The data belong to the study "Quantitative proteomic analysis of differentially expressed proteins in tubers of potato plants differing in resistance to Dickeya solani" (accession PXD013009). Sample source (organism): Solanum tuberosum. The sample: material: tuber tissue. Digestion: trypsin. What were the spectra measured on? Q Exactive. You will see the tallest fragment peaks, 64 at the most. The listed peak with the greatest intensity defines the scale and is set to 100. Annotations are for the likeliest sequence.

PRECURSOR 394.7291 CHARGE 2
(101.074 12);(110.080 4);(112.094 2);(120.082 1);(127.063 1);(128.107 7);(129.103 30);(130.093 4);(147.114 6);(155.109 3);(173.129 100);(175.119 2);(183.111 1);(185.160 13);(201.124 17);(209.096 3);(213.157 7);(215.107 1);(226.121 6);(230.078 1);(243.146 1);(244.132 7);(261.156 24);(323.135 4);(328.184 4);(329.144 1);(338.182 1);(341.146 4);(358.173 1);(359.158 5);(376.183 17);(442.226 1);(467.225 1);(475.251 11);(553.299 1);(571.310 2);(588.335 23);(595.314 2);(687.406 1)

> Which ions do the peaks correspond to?
129.103 (y1-H2O) | 147.114 (y1) | 173.129 (a2) | 183.111 (b2-H2O) | 201.124 (b2) | 230.078 (int(DN)) | 243.146 (y2-H2O) | 244.132 (y2-NH3) | 261.156 (y2) | 329.144 (int(VDN)) | 358.173 (y3-H2O) | 359.158 (y3-NH3) | 376.183 (y3) | 475.251 (y4) | 571.310 (y5-NH3) | 588.335 (y5) | 687.406 (y6)

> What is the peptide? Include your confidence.
1. TVLVDNK - 99%